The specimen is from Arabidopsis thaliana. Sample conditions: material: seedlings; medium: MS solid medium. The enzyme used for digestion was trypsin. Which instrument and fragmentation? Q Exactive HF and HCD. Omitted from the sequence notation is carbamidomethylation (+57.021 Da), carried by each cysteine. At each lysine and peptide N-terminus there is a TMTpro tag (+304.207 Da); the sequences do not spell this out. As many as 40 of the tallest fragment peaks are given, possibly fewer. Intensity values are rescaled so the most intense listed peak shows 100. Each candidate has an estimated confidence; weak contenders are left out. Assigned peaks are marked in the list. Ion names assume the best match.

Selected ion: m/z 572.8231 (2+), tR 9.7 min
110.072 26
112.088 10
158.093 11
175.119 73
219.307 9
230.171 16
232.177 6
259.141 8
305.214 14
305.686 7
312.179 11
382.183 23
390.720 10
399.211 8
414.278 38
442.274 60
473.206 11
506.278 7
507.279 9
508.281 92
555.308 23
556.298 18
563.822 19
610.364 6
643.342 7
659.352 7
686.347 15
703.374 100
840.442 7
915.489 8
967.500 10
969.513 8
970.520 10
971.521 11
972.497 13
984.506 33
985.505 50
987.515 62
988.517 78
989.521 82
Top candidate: not identified